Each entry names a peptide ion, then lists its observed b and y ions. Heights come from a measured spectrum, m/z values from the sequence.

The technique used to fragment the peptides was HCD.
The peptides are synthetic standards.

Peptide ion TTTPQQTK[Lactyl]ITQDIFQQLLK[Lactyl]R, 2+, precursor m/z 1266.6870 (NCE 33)
175.12 951 y(1)
375.24 94 y(2)
401.20 152 b(4)
488.32 90 y(3)
601.40 105 y(4)
729.46 69 y(5)
758.37 97 b(7)
1004.59 170 y(7)
1117.67 164 y(8)
1165.64 999 y(18)++
1232.70 126 y(9)
1360.76 132 y(10)
1461.81 498 y(11)
1574.89 200 y(12)
1775.01 137 y(13)
1876.05 126 y(14)

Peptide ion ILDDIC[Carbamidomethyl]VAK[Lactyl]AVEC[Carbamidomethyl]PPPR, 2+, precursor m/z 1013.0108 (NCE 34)
175.12 226 y(1)
227.18 268 b(2)
272.17 81 y(2)
342.20 123 b(3)
369.22 178 y(3)
457.23 599 b(4)
466.28 999 y(4)
570.31 56 b(5)
648.34 26 y(11)++
1295.68 137 y(11)
1683.82 99 y(14)
1798.85 50 y(15)

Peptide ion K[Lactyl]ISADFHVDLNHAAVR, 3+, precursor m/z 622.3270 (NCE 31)
175.12 862 y(1)
201.12 999 b(3)++
274.19 42 y(2)
314.21 222 b(2)
334.19 30 y(6)++
345.22 107 y(3)
401.24 110 b(3)
416.26 210 y(4)
436.22 59 b(7)++
448.24 28 y(8)++
497.78 26 y(9)++
543.27 145 b(9)++
566.30 370 y(10)++
587.30 160 b(5)
599.81 67 b(10)++
639.84 222 y(11)++
667.36 51 y(6)
697.35 115 y(12)++
725.36 96 b(12)++
732.87 82 y(13)++
734.37 79 b(6)
776.39 971 y(14)++
780.45 184 y(7)
832.93 210 y(15)++
895.47 363 y(8)
994.54 313 y(9)
1085.53 13 b(9)
1131.60 81 y(10)
1551.77 19 y(14)

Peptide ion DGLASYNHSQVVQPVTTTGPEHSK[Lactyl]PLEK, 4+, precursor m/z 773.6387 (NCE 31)
147.11 394 y(1)
173.06 117 b(2)
276.16 240 y(2)
286.14 612 b(3)
347.19 114 y(8)+++
357.18 430 b(4)
389.24 89 y(3)
455.75 13 y(7)++
473.21 211 b(9)++
486.29 475 y(4)
564.96 70 y(15)+++
568.80 71 y(9)++
586.77 85 b(11)++
597.31 162 y(10)++
636.30 168 b(12)++
647.84 75 y(11)++
686.41 9 y(5)
698.36 223 y(12)++
745.39 8 y(20)+++
748.88 761 y(13)++
846.94 999 y(15)++
858.37 13 b(8)
910.50 37 y(7)
910.97 34 y(16)++
912.46 196 y(24)+++
936.14 155 y(25)+++
945.41 65 b(9)
978.48 129 b(19)++
1039.54 34 y(8)
1073.46 193 b(10)
1136.59 234 y(9)
1172.53 181 b(11)
1193.62 48 y(10)
1271.60 148 b(12)
1294.66 90 y(11)
1303.63 114 b(24)++
1399.66 76 b(13)
1403.70 53 y(25)++
1496.76 146 y(13)
1692.88 20 y(15)